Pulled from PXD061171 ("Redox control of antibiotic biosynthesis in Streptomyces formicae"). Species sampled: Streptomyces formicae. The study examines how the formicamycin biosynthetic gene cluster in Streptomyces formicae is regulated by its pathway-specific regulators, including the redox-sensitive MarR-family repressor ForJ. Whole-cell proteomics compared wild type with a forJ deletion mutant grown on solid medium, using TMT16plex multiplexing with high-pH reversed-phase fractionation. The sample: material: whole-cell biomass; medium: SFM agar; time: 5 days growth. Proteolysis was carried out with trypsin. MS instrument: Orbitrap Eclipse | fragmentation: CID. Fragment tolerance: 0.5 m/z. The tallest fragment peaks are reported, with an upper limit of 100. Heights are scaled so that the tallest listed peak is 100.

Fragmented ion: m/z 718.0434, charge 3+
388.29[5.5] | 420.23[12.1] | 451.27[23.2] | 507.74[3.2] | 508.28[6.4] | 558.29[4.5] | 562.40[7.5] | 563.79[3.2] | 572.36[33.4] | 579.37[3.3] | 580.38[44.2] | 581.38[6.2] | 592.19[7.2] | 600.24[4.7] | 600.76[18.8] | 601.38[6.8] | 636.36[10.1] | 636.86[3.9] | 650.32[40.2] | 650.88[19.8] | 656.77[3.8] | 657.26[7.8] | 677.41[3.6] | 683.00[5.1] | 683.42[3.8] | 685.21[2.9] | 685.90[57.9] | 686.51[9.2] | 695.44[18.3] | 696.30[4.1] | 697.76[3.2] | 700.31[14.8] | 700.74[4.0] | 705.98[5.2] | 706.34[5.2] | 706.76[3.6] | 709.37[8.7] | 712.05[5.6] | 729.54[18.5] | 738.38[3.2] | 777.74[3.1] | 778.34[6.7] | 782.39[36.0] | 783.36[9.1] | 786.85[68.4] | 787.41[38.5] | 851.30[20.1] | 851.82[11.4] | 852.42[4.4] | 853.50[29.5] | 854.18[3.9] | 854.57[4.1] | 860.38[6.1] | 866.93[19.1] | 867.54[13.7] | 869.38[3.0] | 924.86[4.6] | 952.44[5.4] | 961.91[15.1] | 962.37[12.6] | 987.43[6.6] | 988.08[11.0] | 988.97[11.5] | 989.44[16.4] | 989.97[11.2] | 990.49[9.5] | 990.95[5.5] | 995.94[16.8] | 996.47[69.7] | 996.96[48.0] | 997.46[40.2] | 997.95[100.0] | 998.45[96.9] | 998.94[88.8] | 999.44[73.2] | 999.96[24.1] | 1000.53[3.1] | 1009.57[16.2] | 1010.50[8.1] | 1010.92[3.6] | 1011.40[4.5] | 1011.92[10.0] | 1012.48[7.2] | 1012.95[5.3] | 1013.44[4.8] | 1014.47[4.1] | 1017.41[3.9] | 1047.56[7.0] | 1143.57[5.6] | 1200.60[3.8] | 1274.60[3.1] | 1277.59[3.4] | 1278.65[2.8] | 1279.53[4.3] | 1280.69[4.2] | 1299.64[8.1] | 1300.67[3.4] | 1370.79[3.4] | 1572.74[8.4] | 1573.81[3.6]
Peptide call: [TMTpro]-DRYFQEGVASDEK[TMTpro]
Chance of being right: 0.99
Alternative assignments: none in contention
Precursor error: -0.5 ppm; Share of listed intensity explained: 40%; Bonds covered: 9 of 12; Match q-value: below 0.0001; Protein: Inosine-5'-monophosphate dehydrogenase (guaB, A0A291QED6); Location: 413-425; Observed mass: 2151.108 Da; Residues the ladder does not order: R2-Q5
Assigned peaks: b1 (420.23), y1 (451.27), b5++ (507.74), y2-H2O (562.40), b6++ (572.36), y2 (580.38), y2 13C (581.38), b7++ (600.76), b8++ (650.32), b9++ (685.90), y3 (695.44), y3 13C (696.30), b10++ (729.54), y4 (782.39), y4 13C (783.36), b11++ (786.85), b12++ (851.30), y5 (853.50), y12++ (866.93), y6 (952.44), b5-H2O (996.47), y7 (1009.57), y7 13C (1010.50), b6 (1143.57), b7 (1200.60), b8 (1299.64), b8 13C (1300.67), b9 (1370.79), b11 (1572.74), b11 13C (1573.81)